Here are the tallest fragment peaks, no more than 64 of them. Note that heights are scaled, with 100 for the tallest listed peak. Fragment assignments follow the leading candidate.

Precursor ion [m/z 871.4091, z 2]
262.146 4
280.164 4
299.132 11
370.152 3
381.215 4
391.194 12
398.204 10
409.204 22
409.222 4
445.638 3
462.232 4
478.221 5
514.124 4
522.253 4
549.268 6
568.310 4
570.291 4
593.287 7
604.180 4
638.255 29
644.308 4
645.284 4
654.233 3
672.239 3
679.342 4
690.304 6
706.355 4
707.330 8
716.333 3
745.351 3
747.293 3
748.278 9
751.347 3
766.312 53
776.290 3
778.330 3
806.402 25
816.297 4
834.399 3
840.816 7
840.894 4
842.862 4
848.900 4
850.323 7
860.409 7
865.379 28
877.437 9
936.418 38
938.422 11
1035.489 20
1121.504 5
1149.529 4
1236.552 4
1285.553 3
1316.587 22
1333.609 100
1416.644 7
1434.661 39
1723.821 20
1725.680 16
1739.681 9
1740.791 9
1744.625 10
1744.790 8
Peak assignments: [(262.146, "y2"), (391.194, "y3"), (478.221, "y4"), (638.255, "y5"), (766.312, "y6"), (865.379, "y7"), (936.418, "y8"), (1035.489, "y9"), (1149.529, "y10"), (1236.552, "y11"), (1333.609, "y12"), (1434.661, "y13"), (409.204, "b4"), (593.287, "b6"), (707.330, "b7"), (806.402, "b8"), (877.437, "b9"), (1316.587, "y12-17"), (1416.644, "y13-18"), (690.304, "b7-17"), (860.409, "b9-17"), (280.164, "a3"), (679.342, "a7"), (299.132, "int(PSN)"), (398.204, "int(PSNV)"), (568.310, "int(PSNVAV)")]
Plausible peptides:
* (pyro)-QPVTPSNVAVQC(cam)SESR, probability 99%
Calculated monoisotopic mass: 1740.8101 Da
Share of listed intensity explained: 70%
Bonds covered: 12 of 15
Protein match: Zona pellucida sperm-binding protein 3 (LOC113079059, A0A6P6NEP2)
Location: 114-129
Neutral mass: 1740.804 Da
Order not fixed by the main ion series: Q1-V3, S15-R16

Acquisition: For digestion, trypsin was used. Tandem mass spectra were obtained on timsTOF Pro.